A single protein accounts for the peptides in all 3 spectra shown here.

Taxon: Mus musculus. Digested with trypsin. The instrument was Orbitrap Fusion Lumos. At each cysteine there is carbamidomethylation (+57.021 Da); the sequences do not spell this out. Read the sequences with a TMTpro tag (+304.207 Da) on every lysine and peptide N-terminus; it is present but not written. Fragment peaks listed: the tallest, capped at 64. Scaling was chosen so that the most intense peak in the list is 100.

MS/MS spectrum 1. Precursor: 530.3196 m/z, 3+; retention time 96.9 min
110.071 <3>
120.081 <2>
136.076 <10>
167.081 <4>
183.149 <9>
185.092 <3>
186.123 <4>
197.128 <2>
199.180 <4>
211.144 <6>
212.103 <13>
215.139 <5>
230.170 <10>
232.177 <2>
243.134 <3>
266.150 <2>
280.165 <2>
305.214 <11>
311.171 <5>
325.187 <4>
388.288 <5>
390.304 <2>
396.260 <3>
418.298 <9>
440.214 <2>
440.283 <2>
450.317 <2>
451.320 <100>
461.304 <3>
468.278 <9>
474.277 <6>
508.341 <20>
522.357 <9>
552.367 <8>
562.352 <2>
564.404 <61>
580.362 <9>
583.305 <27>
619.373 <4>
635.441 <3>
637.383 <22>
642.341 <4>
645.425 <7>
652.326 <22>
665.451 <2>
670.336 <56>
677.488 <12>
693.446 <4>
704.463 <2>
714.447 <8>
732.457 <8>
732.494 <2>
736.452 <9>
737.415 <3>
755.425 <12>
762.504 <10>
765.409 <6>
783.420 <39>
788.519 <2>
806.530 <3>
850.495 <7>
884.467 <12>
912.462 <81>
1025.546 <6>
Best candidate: YDSLEILK
How sure: 0.99
Explained peaks: y1 +K (451.320) | y2 +L (564.404) | y3 +I (677.488) | y4 +E (806.530) | b1 +Y (468.278) | b2 +D (583.305) | b3 +S (670.336) | b4 +L (783.420) | b5 +E (912.462) | b6 +I (1025.546) | y4-H2O (788.519) | b3-H2O (652.326) | b4-H2O (765.409) | a1 (440.283) | a3 (642.341) | a4 (755.425) | a5 (884.467) | LE-CO internal (215.139) | LE internal (243.134) | Imm-Y (136.076) | intact tag (305.214)

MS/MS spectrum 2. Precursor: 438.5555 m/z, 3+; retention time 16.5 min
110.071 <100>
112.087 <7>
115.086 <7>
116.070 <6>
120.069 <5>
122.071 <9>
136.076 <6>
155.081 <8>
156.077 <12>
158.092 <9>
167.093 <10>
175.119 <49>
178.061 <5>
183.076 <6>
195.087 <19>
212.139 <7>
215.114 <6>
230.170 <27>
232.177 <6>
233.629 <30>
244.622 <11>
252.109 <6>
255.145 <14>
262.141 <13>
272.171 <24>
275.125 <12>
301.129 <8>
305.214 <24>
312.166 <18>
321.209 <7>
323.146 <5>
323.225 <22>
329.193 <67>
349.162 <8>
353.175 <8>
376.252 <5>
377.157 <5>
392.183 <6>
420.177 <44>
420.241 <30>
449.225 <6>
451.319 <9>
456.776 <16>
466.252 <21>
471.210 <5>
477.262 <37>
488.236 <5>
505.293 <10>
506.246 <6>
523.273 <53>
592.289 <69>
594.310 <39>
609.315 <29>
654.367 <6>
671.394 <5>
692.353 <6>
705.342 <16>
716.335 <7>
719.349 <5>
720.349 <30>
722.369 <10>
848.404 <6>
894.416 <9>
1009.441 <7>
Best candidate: DGDQAGHGPR
How sure: 0.99
Explained peaks: y1 +R (175.119) | y2 +P (272.171) | y3 +G (329.193) | y4 +H (466.252) | y4++ (233.629) | y5 +G (523.273) | y5++ (262.141) | y6 +A (594.310) | y7 +Q (722.369) | y9 +GD (894.416) | b1 +D (420.241) | b2 +G (477.262) | b3 +D (592.289) | b4 +Q (720.349) | b6 +AG (848.404) | y1-NH3 (158.092) | y2-NH3 (255.145) | y3-NH3 (312.166) | y4-NH3 (449.225) | y5-NH3 (506.246) | y7-NH3 (705.342) | y7-NH3++ (353.175) | a4 (692.353) | GP internal (155.081) | GH-CO internal (167.093) | GH internal (195.087) | GHG internal (252.109) | AGHG internal (323.146) | GHGP internal (349.162) | Imm-H (110.071) | Imm-R-NH3 (112.087) | intact tag (305.214)

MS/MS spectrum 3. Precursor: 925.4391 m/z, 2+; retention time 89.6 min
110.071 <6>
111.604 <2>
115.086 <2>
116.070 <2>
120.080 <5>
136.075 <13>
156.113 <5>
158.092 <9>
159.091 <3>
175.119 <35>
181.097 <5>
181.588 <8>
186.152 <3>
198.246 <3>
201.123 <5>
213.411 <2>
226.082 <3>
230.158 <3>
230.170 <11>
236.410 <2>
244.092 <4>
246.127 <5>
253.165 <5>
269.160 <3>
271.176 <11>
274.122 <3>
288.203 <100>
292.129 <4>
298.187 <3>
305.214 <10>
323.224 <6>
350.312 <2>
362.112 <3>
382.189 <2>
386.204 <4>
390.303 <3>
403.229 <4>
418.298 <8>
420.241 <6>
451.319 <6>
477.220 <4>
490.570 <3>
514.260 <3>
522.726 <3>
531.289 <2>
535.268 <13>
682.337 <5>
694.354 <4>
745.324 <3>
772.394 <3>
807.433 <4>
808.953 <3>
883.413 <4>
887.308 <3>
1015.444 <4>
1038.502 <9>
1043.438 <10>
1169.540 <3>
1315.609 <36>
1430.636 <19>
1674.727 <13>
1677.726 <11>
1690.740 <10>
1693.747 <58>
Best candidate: DDFSNCLYQDLR
How sure: 0.99
Explained peaks: y1 +R (175.119) | y2 +L (288.203) | y3 +D (403.229) | y4 +Q (531.289) | y5 +Y (694.354) | y6 +L (807.433) | y10 (1315.609) | y11 +D (1430.636) | b1 +D (420.241) | b2 +D (535.268) | b3 +F (682.337) | b5 +SN (883.413) | b6 +C (1043.438) | y1-NH3 (158.092) | y2-NH3 (271.176) | y3-NH3 (386.204) | y4-NH3 (514.260) | a6 (1015.444) | QD internal (244.092) | CL-CO internal (246.127) | CL internal (274.122) | YQ internal (292.129) | SNC internal (362.112) | Imm-F (120.080) | Imm-Y (136.075) | intact tag (305.214)

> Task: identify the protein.
Ectonucleotide pyrophosphatase/phosphodiesterase family member 1 (Enpp1, P06802).

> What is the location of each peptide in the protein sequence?
DGDQAGHGPR (4-13), DDFSNCLYQDLR (687-698), YDSLEILK (788-795).

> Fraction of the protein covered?
3% of the protein: 30 of 906 residues.